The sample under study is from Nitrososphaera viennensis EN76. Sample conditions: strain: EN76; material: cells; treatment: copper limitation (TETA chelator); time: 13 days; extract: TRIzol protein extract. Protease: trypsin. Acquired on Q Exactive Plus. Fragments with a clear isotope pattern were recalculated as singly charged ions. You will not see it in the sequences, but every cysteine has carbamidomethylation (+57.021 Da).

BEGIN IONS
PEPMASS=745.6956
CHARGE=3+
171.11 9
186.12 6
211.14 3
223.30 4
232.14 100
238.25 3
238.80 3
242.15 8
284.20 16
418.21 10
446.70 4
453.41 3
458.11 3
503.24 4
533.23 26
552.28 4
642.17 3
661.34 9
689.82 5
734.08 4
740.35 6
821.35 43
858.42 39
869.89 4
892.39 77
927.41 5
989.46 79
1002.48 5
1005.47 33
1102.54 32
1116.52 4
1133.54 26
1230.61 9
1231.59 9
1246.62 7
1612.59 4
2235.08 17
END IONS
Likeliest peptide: KGLSEDDLMIQLACKDAN[Deamidated]GR
Certainty: high
Calculated monoisotopic mass: 2234.0671 Da
Intensity explained: 87%
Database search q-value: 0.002
Observed mass: 2234.065 Da
Identified fragments: internal GL (171.11); b(2) (186.12); y(2) (232.14); internal IQ (242.15); y(4) (418.21); y(8)++ (446.70); y(9)++ (503.24); y(5) (533.23); y(6) (661.34); y(7) (821.35); b(8) (858.42); y(8) (892.39); b(9) (989.46); b(18)++ (1002.48); y(9) (1005.47); b(10) (1102.54); y(10)-NH3 (1116.52); y(10) (1133.54); b(11) (1230.61); y(11) (1246.62); prec (2235.08)